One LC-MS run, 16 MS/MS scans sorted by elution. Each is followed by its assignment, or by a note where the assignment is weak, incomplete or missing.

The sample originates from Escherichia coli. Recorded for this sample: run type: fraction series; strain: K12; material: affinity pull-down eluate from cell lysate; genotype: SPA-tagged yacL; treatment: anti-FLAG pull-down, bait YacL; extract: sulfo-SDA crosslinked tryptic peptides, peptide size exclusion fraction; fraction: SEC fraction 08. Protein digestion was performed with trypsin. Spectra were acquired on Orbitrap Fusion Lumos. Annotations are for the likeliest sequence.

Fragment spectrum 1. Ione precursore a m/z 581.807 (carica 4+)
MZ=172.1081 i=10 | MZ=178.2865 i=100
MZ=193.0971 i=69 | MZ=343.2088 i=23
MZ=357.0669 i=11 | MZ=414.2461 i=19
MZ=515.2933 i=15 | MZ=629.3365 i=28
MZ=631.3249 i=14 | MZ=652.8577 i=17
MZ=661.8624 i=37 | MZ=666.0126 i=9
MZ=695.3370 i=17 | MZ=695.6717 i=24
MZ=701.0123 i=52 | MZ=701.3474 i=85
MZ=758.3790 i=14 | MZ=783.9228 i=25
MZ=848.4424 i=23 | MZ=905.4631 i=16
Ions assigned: 343.2088 [y3+ +PAR], 172.1081 [y3++], 414.2461 [y4+ +A], 515.2933 [y5+ +T], 629.3365 [y6+ +N], 758.3790 [y7+ +E], 661.8624 [b12++], 783.9228 [b14++ +PF], 848.4424 [b15++ +E], 652.8577 [b12-H2O++]
Candidate: RDVKPVESRPASPFENTAPAR (high, 90%)

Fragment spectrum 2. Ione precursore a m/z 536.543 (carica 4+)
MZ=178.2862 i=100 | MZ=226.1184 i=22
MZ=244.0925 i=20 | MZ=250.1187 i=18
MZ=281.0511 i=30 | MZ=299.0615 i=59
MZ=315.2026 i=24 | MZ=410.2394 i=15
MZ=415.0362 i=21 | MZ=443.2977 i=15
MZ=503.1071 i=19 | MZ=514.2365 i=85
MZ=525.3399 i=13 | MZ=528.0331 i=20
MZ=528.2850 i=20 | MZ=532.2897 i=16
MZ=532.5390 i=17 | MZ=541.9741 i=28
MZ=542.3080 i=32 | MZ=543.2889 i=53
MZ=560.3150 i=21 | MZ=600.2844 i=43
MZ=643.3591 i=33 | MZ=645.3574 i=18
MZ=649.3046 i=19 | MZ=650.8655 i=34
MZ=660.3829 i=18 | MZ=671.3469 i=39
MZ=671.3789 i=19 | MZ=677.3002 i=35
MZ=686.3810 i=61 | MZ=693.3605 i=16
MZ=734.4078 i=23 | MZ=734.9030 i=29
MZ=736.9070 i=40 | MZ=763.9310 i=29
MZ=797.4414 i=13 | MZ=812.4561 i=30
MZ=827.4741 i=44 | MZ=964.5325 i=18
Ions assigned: 315.2026 [y3+ +PAK], 443.2977 [y4+ +K], 645.3574 [y6+ +SD], 650.8655 [y12++], 686.3810 [y13++ +A], 736.9070 [y14++ +T], 543.2889 [b5+], 671.3469 [b6+ +Q], 693.3605 [b13++], 532.2897 [p-NH3++++], 532.5390 [p-NH3++++ M+1]
Candidate: RLTGDQTAALRDSLSDKPAK (high, 90%)

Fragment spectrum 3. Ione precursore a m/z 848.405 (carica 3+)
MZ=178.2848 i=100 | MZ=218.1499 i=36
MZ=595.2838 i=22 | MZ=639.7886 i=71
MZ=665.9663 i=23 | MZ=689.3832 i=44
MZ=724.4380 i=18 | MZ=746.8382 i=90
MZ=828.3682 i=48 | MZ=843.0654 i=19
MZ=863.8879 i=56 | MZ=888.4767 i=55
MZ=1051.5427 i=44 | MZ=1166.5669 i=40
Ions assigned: 218.1499 [y2+ +AK], 689.3832 [y7+], 888.4767 [y9+ +AQ], 1051.5427 [y10+ +Y], 1166.5669 [y11+ +D], 595.2838 [b5+], 639.7886 [b12++], 746.8382 [b14++ +VD], 828.3682 [b15++ +Y], 863.8879 [b16++ +A]
Candidate: KAEEHISSSHGDVDYAQASAELAK (high, 90%)

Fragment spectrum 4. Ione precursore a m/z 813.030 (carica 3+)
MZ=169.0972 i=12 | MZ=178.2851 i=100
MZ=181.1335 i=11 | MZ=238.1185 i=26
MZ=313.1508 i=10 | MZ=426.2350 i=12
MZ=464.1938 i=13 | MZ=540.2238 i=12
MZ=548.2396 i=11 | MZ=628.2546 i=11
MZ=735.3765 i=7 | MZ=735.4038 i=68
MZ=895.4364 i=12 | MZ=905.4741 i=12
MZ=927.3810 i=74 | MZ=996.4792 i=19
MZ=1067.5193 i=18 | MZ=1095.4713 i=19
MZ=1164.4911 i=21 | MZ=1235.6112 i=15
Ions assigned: 735.4038 [y7+], 895.4364 [y8+ +C[Carbamidomethyl]], 996.4792 [y9+ +T], 1067.5193 [y10+ +A], 540.2238 [b4+], 927.3810 [b7+ +C[Carbamidomethyl]LN], 464.1938 [b7++], 313.1508 [int. PSGA], 426.2350 [int. PSGAI]
Candidate: LC[Carbamidomethyl]EHC[Carbamidomethyl]LNPSC[Carbamidomethyl]VATC[Carbamidomethyl]PSGAIYK (high, 90%)

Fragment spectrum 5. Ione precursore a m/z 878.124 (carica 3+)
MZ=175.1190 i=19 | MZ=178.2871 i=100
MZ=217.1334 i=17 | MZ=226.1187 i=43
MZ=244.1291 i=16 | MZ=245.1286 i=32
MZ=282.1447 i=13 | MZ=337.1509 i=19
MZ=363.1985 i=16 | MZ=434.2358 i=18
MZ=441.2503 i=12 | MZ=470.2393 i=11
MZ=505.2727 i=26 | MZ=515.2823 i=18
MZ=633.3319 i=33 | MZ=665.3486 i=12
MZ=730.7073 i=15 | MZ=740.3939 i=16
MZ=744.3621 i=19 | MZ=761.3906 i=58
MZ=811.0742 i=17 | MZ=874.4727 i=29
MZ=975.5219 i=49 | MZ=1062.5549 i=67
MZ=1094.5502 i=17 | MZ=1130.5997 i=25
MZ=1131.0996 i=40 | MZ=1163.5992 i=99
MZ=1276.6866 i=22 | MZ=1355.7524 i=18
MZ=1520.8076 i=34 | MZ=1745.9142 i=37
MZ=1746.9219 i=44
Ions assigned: 175.1190 [y1+ +R], 363.1985 [y3+ +ST], 434.2358 [y4+ +A], 505.2727 [y5+ +A], 633.3319 [y6+ +Q], 761.3906 [y7+ +Q], 874.4727 [y8+ +L], 975.5219 [y9+ +T], 1062.5549 [y10+ +S], 1163.5992 [y11+ +T], 1276.6866 [y12+ +I], 1520.8076 [y14+ +PF], 1745.9142 [y17+ +PGA], 1130.5997 [y22++], 744.3621 [y7-NH3+], 1094.5502 [b11-H2O+], 217.1334 [int. PF-CO], 226.1187 [int. PGA], 244.1291 [int. DK], 245.1286 [int. PF], 470.2393 [int. PGAPF], 515.2823 [int. PTTSK], 1131.0996 [y22++ M+1], 1746.9219 [y17+ M+1]
Candidate: EDKPTTSKPGAPFITSTLQQAASTR (very high, 99%)

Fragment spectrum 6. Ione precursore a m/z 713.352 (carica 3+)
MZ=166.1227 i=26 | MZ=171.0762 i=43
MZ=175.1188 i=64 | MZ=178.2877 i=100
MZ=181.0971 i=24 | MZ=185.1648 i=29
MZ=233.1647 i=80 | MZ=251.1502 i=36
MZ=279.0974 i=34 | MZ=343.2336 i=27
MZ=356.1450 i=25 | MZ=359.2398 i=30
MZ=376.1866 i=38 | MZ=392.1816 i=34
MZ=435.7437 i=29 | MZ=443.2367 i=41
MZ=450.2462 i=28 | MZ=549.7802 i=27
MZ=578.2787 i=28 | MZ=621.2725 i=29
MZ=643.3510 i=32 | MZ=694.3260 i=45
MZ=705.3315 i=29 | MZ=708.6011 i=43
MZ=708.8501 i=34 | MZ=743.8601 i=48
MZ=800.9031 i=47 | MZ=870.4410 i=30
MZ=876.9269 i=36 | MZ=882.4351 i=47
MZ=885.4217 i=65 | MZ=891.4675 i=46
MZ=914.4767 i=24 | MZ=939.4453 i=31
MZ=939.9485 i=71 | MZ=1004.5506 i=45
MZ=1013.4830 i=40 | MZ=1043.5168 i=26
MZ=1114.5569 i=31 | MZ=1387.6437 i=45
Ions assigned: 870.4410 [y7+], 549.7802 [y9++ +VE], 1387.6437 [y12+ +SSD], 694.3260 [y12++], 743.8601 [y13++ +V], 939.4453 [y16++ +DYL], 376.1866 [b3+ +IFD], 233.1647 [a2+], 392.1816 [int. DYL]
Candidate: IFDYLVSSDVEHRDVTDK (high, 90%)

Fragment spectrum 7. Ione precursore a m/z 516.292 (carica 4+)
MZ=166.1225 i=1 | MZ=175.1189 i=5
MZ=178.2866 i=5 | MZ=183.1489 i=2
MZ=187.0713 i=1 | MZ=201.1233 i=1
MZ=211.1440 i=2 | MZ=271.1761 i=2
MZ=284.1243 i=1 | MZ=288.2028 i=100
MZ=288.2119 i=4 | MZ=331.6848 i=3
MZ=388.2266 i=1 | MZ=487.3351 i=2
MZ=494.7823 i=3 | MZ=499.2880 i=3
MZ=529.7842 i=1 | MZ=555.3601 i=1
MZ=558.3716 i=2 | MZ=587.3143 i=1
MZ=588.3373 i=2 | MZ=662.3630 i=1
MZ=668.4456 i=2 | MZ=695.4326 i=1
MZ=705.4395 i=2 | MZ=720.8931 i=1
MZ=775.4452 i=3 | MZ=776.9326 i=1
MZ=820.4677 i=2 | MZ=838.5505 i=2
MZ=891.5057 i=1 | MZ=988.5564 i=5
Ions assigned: 487.3351 [y4+], 558.3716 [y5+ +A], 705.4395 [y6+ +F], 820.4677 [y7+ +D], 891.5057 [y8+ +A], 988.5564 [y9+ +P], 494.7823 [y9++], 776.9326 [y14++], 588.3373 [y16+++ +PL], 187.0713 [b2+ +AD], 271.1761 [y5-NH3++]
Candidate: ADLPLLSHNLPADFAALRK (high, 90%)

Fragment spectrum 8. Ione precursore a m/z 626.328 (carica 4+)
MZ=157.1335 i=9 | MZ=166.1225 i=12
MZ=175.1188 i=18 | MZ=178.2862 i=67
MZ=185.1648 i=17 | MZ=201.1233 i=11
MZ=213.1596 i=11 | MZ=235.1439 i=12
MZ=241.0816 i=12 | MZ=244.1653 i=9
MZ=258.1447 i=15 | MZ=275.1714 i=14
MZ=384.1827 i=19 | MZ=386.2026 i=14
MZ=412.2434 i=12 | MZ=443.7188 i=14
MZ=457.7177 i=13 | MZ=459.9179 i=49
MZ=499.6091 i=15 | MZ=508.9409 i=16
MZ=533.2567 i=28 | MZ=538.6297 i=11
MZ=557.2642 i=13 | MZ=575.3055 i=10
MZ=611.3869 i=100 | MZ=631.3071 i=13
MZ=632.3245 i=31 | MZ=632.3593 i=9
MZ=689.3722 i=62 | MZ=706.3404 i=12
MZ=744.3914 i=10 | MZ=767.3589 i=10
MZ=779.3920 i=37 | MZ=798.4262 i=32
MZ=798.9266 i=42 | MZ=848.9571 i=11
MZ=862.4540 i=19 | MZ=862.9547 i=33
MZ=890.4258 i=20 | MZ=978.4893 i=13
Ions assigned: 275.1714 [y2+ +QK], 533.2567 [y4+ +EE], 632.3245 [y5+ +V], 779.3920 [y6+ +F], 978.4893 [y8+ +AQ], 631.3071 [y15+++], 611.3869 [b5+], 689.3722 [b11++], 459.9179 [b11+++], 508.9409 [b12+++ +F], 798.4262 [b13++ +A], 862.4540 [b14++ +Q], 575.3055 [b14+++], 258.1447 [y2-NH3+], 386.2026 [y3-H2O+], 890.4258 [y7-NH3+], 767.3589 [int. PNRFHD], 798.9266 [b13++ M+1], 862.9547 [b14++ M+1]
Candidate: LRLLDPNRFHDFAQFVEEQK (high, 90%)

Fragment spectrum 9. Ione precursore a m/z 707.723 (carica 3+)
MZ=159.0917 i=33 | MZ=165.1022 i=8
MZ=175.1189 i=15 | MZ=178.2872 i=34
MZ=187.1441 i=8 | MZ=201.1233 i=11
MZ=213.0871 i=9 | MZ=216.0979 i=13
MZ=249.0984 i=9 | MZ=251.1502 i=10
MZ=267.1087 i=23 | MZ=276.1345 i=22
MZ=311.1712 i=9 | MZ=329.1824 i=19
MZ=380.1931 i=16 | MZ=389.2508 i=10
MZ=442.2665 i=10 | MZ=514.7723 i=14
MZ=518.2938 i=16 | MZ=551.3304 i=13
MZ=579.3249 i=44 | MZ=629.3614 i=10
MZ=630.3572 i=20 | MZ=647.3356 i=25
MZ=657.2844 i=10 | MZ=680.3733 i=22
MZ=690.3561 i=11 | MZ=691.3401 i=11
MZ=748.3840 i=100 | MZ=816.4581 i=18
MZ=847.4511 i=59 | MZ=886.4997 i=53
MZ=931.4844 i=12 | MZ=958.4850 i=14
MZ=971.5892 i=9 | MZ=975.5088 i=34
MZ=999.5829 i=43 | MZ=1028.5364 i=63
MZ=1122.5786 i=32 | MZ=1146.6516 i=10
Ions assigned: 175.1189 [y1+ +R], 389.2508 [y3+ +TI], 518.2938 [y4+ +E], 647.3356 [y5+ +E], 748.3840 [y6+ +T], 847.4511 [y7+ +V], 975.5088 [y8+ +Q], 1122.5786 [y9+ +F], 690.3561 [y12++ +SGI], 629.3614 [b6+], 886.4997 [b9+ +LSG], 999.5829 [b10+ +I], 1146.6516 [b11+ +F], 958.4850 [y8-NH3+], 971.5892 [a10+], 201.1233 [int. VT], 276.1345 [int. FQ], 311.1712 [int. QVT-H2O], 329.1824 [int. QVT]
Candidate: KVTVSNLSGIFQVTEETIR (very high, 99%)
Likely also present: QANDLDYASLPDSVVEQVR (3+), giving 630.3572 [y5+], 657.2844 [b6+], 816.4581 [y7+], 931.4844 [y8+], 1028.5364 [y9+]

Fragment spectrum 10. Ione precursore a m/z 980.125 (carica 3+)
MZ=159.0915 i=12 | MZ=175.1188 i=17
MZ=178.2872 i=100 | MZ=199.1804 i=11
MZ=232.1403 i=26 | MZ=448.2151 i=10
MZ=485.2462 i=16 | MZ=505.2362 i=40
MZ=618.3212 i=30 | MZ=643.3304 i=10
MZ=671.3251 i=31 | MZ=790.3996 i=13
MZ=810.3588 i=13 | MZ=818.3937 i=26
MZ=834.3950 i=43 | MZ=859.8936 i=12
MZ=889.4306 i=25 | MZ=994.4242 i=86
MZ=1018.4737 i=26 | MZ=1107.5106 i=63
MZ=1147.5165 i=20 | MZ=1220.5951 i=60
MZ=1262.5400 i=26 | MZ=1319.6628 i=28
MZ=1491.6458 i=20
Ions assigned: 175.1188 [y1+ +R], 232.1403 [y2+ +G], 448.2151 [y4+ +SE], 505.2362 [y5+ +G], 618.3212 [y6+ +I], 834.3950 [y8+ +SE], 994.4242 [y9+ +C[Carbamidomethyl]], 1107.5106 [y10+ +L], 1220.5951 [y11+ +L], 1319.6628 [y12+ +V], 485.2462 [b5+], 671.3251 [b6+ +W], 818.3937 [b7+ +F], 889.4306 [b8+ +A], 1018.4737 [b9+ +E], 1147.5165 [b10+ +E], 1262.5400 [b11+ +D], 1491.6458 [b14+ +TGA], 810.3588 [b15++ +Q], 859.8936 [b16++ +V], 643.3304 [a6+], 790.3996 [a7+], 159.0915 [W immonium]
Candidate: DRAAAWFAEEDTGAQVLLC[Carbamidomethyl]SEIGSEGR (very high, 99%)

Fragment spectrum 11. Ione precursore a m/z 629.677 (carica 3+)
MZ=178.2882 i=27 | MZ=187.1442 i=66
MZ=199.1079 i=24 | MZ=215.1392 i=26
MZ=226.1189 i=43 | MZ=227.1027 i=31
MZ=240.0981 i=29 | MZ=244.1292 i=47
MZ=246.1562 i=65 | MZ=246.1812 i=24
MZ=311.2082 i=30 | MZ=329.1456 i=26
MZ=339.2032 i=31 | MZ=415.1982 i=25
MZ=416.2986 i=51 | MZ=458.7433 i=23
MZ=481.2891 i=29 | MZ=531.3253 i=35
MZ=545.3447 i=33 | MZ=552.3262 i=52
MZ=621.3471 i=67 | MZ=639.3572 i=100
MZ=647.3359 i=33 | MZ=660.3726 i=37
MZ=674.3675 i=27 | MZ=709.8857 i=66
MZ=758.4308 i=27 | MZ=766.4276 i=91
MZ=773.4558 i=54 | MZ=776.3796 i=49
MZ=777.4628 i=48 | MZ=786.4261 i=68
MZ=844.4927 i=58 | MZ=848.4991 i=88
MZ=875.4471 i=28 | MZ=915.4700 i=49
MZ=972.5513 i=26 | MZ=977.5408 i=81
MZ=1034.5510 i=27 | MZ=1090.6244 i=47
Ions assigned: 246.1812 [y2+ +VK], 545.3447 [y4+ +WL], 660.3726 [y5+ +D], 773.4558 [y6+ +L], 844.4927 [y7+ +A], 972.5513 [y8+ +Q], 481.2891 [b4+], 552.3262 [b5+ +A], 639.3572 [b6+ +S], 786.4261 [b7+ +F], 915.4700 [b8+ +E], 621.3471 [b6-H2O+], 758.4308 [a7+], 329.1456 [int. EQA], 415.1982 [int. LDW]
Candidate: RQPVASFEQALDWLVK (very high, 99%)

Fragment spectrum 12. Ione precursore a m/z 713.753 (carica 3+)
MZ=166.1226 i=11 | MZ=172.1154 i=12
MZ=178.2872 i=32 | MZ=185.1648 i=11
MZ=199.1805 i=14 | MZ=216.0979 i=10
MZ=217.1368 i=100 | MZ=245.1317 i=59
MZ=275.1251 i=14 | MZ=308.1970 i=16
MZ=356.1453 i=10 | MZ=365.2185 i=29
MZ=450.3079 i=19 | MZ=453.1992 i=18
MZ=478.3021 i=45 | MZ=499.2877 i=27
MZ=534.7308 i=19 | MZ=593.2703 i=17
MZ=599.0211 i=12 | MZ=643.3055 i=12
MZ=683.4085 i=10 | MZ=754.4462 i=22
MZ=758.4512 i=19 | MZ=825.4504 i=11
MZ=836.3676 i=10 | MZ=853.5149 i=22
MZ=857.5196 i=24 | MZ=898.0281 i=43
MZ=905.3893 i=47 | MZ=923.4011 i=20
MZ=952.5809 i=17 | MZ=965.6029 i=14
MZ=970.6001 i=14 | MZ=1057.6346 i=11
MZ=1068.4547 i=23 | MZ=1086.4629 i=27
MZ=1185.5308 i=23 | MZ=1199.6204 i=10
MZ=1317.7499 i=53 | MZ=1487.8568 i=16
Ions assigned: none
Candidate: none found

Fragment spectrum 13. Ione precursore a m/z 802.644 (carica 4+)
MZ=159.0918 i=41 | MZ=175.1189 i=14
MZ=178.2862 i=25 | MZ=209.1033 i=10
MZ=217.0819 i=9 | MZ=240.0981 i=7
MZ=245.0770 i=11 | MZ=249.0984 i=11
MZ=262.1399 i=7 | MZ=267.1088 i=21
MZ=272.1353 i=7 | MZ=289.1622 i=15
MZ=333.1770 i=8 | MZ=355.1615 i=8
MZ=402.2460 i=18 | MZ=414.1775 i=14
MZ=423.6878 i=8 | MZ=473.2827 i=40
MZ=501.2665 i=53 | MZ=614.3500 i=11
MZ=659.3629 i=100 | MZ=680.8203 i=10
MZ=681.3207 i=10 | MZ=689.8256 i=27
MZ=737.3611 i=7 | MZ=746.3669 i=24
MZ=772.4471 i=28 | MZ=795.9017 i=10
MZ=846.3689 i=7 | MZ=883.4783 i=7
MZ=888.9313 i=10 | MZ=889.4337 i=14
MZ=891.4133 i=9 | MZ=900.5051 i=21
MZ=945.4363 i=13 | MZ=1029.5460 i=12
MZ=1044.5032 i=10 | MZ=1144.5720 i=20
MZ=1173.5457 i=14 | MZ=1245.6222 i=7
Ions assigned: 175.1189 [y1+ +R], 289.1622 [y2+ +N], 402.2460 [y3+ +L], 473.2827 [y4+ +A], 659.3629 [y5+ +W], 772.4471 [y6+ +I], 900.5051 [y7+ +Q], 1029.5460 [y8+ +E], 1144.5720 [y9+ +D], 1245.6222 [y10+ +T], 267.1088 [b2+ +EH], 414.1775 [b3+ +F], 746.3669 [b6+ +FGK], 689.8256 [b12++], 795.9017 [b14++ +LV], 888.9313 [b16++ +AD], 272.1353 [y2-NH3+], 883.4783 [y7-NH3+], 249.0984 [b2-H2O+], 891.4133 [b7-H2O+], 680.8203 [b12-H2O++], 737.3611 [b13-H2O++], 217.0819 [int. TD], 245.0770 [int. DE], 159.0918 [W immonium], 681.3207 [b12-H2O++ M+1], 889.4337 [b16++ M+1]
Candidate: EHFFGKYPETAALVADWTDEQIWALNR (very high, 99%)

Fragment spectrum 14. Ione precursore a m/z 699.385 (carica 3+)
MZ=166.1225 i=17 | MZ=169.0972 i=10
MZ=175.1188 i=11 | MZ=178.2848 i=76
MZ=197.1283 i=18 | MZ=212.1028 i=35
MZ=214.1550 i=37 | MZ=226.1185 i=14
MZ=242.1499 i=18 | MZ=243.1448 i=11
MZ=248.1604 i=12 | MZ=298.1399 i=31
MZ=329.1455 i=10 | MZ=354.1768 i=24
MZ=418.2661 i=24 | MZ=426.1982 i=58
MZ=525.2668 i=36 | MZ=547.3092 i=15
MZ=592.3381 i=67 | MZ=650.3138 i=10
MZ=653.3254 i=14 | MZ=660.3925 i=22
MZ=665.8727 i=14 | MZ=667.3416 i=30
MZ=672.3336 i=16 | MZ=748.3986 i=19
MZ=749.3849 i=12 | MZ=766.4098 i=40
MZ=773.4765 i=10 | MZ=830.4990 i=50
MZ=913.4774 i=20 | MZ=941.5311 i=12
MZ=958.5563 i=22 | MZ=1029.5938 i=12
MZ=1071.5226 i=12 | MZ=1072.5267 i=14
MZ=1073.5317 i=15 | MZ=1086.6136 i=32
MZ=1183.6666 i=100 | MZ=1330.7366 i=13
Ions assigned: 248.1604 [y2+ +TK], 418.2661 [y4+ +GL], 547.3092 [y5+ +E], 660.3925 [y6+ +L], 773.4765 [y7+ +L], 830.4990 [y8+ +G], 958.5563 [y9+ +Q], 1029.5938 [y10+ +A], 1086.6136 [y11+ +G], 1183.6666 [y12+ +P], 592.3381 [y12++], 1330.7366 [y13+ +F], 665.8727 [y13++], 242.1499 [b2+ +QI], 667.3416 [b6+], 766.4098 [b7+ +V], 913.4774 [b8+ +F], 941.5311 [y9-NH3+], 650.3138 [b6-NH3+], 748.3986 [b7-H2O+], 749.3849 [b7-NH3+], 214.1550 [a2+], 169.0972 [int. PA], 226.1185 [int. PGA], 298.1399 [int. PAE], 329.1455 [int. AEQ], 354.1768 [int. PGAQ], 426.1982 [int. PAEQ], 525.2668 [int. PAEQV], 672.3336 [int. PAEQVF]
Candidate: QIPAEQVFPGAQGLLEGLTK (very high, 99%)

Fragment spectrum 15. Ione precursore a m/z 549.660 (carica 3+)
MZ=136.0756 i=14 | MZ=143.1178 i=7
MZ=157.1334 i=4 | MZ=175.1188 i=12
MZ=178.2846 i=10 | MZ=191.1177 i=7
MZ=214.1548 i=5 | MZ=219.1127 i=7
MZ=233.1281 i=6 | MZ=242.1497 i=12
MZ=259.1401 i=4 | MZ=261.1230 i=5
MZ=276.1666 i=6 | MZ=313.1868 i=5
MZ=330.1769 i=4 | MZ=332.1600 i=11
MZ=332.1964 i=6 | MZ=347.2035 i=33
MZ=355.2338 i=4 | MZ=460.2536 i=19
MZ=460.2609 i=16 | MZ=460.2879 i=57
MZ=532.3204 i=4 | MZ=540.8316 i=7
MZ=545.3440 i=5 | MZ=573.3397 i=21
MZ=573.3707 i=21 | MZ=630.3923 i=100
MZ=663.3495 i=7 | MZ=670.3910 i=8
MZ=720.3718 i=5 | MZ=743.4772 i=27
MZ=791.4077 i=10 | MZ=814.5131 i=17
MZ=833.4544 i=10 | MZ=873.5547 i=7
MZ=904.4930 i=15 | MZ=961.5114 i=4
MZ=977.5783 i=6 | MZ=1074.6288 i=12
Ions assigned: 175.1188 [y1+ +R], 276.1666 [y2+ +T], 347.2035 [y3+ +A], 460.2879 [y4+ +I], 573.3707 [y5+ +I], 630.3923 [y6+ +G], 743.4772 [y7+ +L], 814.5131 [y8+ +A], 977.5783 [y9+ +Y], 1074.6288 [y10+ +P], 219.1127 [b2+ +FA], 332.1964 [b3+ +I], 460.2536 [b4+ +Q], 573.3397 [b5+ +I], 670.3910 [b6+ +P], 833.4544 [b7+ +Y], 904.4930 [b8+ +A], 259.1401 [y2-NH3+], 330.1769 [y3-NH3+], 191.1177 [a2+], 545.3440 [a5+], 214.1548 [int. IQ-CO], 233.1281 [int. PY-CO], 242.1497 [int. IQ], 261.1230 [int. PY], 313.1868 [int. AIQ], 332.1600 [int. PYA], 355.2338 [int. IQI], 136.0756 [Y immonium]
Candidate: FAIQIPYALGIIATR (very high, 99%)

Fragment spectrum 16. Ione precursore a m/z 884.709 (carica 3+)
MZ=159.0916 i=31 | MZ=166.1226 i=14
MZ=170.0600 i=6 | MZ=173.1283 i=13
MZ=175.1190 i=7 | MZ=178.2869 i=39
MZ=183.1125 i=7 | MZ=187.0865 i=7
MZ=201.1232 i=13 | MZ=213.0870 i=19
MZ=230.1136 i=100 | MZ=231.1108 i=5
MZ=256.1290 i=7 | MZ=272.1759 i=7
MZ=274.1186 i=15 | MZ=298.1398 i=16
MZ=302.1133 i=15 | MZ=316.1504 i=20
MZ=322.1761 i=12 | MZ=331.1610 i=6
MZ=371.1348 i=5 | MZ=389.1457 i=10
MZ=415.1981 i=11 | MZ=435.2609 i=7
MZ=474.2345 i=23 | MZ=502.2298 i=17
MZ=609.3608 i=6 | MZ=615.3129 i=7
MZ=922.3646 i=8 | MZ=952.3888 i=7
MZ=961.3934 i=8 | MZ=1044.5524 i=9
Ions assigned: none
Candidate: no confident match